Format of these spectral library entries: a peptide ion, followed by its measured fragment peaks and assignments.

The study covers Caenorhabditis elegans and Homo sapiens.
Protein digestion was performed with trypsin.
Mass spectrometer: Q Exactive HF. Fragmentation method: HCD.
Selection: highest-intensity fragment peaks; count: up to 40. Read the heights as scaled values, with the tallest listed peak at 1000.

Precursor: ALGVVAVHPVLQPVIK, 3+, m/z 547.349
m_z:120.081; i:181
m_z:129.103; i:282; ann:y1-H2O
m_z:130.087; i:117; ann:y1-NH3
m_z:136.076; i:110
m_z:147.113; i:212; ann:y1
m_z:157.098; i:46; ann:int. GV
m_z:157.134; i:1000; ann:a2
m_z:169.134; i:116; ann:int. PV-CO
m_z:171.113; i:82; ann:int. LG
m_z:185.129; i:306; ann:b2
m_z:197.129; i:133; ann:int. PV
m_z:201.123; i:86
m_z:211.145; i:51
m_z:229.119; i:77
m_z:237.135; i:56; ann:int. VH
m_z:242.150; i:207; ann:b3
m_z:256.166; i:155; ann:int. GVV
m_z:260.198; i:134; ann:y2
m_z:270.181; i:62; ann:int. LGV
m_z:308.170; i:65; ann:int. AVH
m_z:310.213; i:66; ann:int. PVL
m_z:313.222; i:54
m_z:327.202; i:225; ann:int. GVVA
m_z:379.243; i:49
m_z:407.239; i:60; ann:int. VAVH
m_z:426.268; i:47
m_z:438.273; i:94; ann:int. PVLQ
m_z:447.292; i:47; ann:y8²⁺
m_z:456.319; i:216; ann:y4
m_z:506.818; i:63
m_z:515.823; i:94; ann:y9²⁺
m_z:535.332; i:69
m_z:563.332; i:105
m_z:600.875; i:51; ann:y11²⁺
m_z:650.416; i:47; ann:y12²⁺
m_z:650.912; i:59
m_z:728.450; i:75; ann:y14²⁺
m_z:893.584; i:355; ann:y8
m_z:1000.592; i:95
m_z:1030.644; i:67; ann:y9
ID confidence: 99%

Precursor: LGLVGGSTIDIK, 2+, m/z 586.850
m_z:84.045; i:167
m_z:84.081; i:130; ann:immonium K-NH3
m_z:86.097; i:1000; ann:immonium L/I
m_z:101.071; i:158
m_z:102.056; i:185
m_z:104.053; i:47
m_z:110.072; i:70
m_z:120.081; i:173
m_z:129.103; i:250; ann:y1-H2O
m_z:130.087; i:84; ann:y1-NH3
m_z:136.076; i:82
m_z:143.118; i:70; ann:a2
m_z:147.113; i:175; ann:y1
m_z:155.082; i:72
m_z:171.113; i:155; ann:b2
m_z:171.150; i:40
m_z:173.092; i:199
m_z:175.120; i:97
m_z:185.165; i:117
m_z:197.129; i:38; ann:int. TI-H2O
m_z:200.104; i:69
m_z:201.087; i:137
m_z:201.123; i:93; ann:int. ID-CO
m_z:215.140; i:42; ann:int. TI
m_z:226.118; i:49
m_z:229.118; i:74; ann:int. ID
m_z:239.175; i:51
m_z:260.197; i:126; ann:y2
m_z:284.197; i:226; ann:b3
m_z:288.203; i:57
m_z:325.185; i:46
m_z:355.271; i:35
m_z:375.225; i:75; ann:y3
m_z:513.233; i:39
m_z:531.240; i:53
m_z:660.334; i:39
m_z:699.411; i:41
m_z:733.409; i:54; ann:y7
m_z:790.432; i:281; ann:y8
m_z:889.504; i:107; ann:y9
ID confidence: 99%

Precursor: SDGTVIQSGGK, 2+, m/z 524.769
m_z:84.045; i:137; ann:immonium Q-NH3
m_z:84.081; i:413; ann:immonium K-NH3
m_z:86.097; i:790; ann:immonium L/I
m_z:88.040; i:134; ann:immonium D
m_z:102.055; i:149
m_z:102.092; i:247
m_z:110.072; i:268
m_z:120.081; i:121
m_z:129.066; i:130
m_z:129.102; i:698; ann:y1-H2O
m_z:130.087; i:303; ann:y1-NH3
m_z:133.061; i:482
m_z:136.076; i:235
m_z:147.113; i:758; ann:y1
m_z:157.061; i:204
m_z:175.072; i:155; ann:a2
m_z:175.119; i:249
m_z:185.165; i:609
m_z:203.066; i:233; ann:b2
m_z:227.066; i:138
m_z:230.150; i:218
m_z:244.093; i:172
m_z:244.165; i:185
m_z:246.180; i:253
m_z:248.161; i:1000
m_z:249.160; i:398
m_z:258.144; i:131; ann:int. GTV
m_z:261.157; i:122; ann:y3
m_z:277.155; i:337
m_z:348.188; i:247; ann:y4
m_z:361.241; i:156
m_z:371.179; i:145
m_z:403.177; i:283
m_z:486.362; i:638
m_z:506.295; i:123
m_z:589.330; i:245; ann:y6
m_z:688.397; i:147; ann:y7
m_z:741.354; i:384
m_z:805.349; i:124
m_z:835.334; i:250
ID confidence: 99%